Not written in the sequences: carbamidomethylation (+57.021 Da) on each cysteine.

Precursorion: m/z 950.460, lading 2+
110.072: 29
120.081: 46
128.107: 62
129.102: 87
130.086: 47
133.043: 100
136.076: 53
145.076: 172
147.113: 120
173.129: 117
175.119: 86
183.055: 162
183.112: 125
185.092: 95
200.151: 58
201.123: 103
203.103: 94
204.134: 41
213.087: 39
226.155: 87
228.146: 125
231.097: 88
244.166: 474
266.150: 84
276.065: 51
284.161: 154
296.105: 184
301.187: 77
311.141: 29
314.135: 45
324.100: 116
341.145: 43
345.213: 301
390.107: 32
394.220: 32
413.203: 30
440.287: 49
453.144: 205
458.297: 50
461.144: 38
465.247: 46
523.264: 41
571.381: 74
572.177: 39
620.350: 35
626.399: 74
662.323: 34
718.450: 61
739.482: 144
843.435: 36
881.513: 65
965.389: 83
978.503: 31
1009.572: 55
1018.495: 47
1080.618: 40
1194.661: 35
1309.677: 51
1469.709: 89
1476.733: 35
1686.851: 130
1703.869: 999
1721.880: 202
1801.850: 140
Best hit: VTTECDNAQYFLLTPK - 99%
Modifications: only the fixed ones | Molecular formula: C84H130N20O28S | Calculated mass: 1898.9084 Da | Bonds covered: 13 of 15
Peak assignments:
y2 244.166
y3 345.213
b3-H2O 284.161
b2-H2O 183.112
y1 147.113
a2 173.129
b2 201.123
imm(C(cam)) 133.043
y12 1469.709
y2-H2O 226.155
y1-H2O 129.102
y5 571.381
y7 881.513
y6 718.450
y8 1009.572
imm(Y) 136.076
y11 1309.677
y4 458.297
y4-H2O 440.287
y1-NH3 130.086
imm(F) 120.081
y9 1080.618
internal CDNA 461.144
y10 1194.661
internal CDN 390.107
b4-H2O 413.203

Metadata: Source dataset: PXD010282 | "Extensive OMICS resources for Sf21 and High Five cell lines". The study covers Spodoptera frugiperda and Trichoplusia ni. Experimental condition: strain: Sf21; material: cells; extract: tryptic peptides, high pH reversed-phase prefractionated; method: MaxQuant Andromeda peak list, HCD FTMS. Proteins were cut into peptides with trypsin. Multiply charged fragments may be listed at their singly charged m/z, since the data were charge-deconvoluted.